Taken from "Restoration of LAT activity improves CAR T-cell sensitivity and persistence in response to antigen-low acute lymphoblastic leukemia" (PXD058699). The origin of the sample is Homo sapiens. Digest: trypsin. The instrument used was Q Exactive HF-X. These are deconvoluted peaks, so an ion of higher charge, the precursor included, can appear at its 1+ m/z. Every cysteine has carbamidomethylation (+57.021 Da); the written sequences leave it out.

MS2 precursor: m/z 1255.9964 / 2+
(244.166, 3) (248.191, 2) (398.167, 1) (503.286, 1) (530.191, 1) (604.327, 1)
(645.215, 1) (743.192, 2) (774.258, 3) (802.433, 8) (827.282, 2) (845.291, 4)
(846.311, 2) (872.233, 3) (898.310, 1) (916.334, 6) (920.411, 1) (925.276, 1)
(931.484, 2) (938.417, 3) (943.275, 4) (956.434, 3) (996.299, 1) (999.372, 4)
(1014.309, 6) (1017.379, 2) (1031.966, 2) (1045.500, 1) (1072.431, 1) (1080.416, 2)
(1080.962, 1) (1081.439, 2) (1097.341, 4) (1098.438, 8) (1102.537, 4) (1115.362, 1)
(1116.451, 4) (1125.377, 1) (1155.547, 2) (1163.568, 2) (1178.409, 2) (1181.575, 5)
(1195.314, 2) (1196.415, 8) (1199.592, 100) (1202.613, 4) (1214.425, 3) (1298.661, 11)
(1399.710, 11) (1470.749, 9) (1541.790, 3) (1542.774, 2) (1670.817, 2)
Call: FS(ph)DS(ph)EDEAATVPGNEPTTASTPK (prob. 99%)
Share of listed intensity explained: 68%; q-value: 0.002; Source protein: RNA exonuclease 1 homolog (REXO1, Q8N1G1); Position in protein: 286-308; Protein's organism: Homo sapiens; Measured neutral mass: 2509.978 Da; Order not shown by the fragments: F1-D6, P16-T17, A19-T21, P22-K23
Annotation: [(244.166, "y(2)"), (398.167, "int. PGNE"), (503.286, "y(5)"), (604.327, "y(6)"), (743.192, "b(6)-H3PO4"), (802.433, "y(8)"), (872.233, "b(7)-H3PO4"), (931.484, "y(9)"), (943.275, "b(8)-H3PO4"), (1014.309, "b(9)-H3PO4"), (1045.500, "y(10)"), (1102.537, "y(11)"), (1115.362, "b(10)-H3PO4"), (1181.575, "y(12)-H2O"), (1195.314, "b(10)-H2O"), (1199.592, "y(12)"), (1214.425, "b(11)-H3PO4"), (1298.661, "y(13)"), (1399.710, "y(14)"), (1470.749, "y(15)"), (1541.790, "y(16)"), (1670.817, "y(17)")]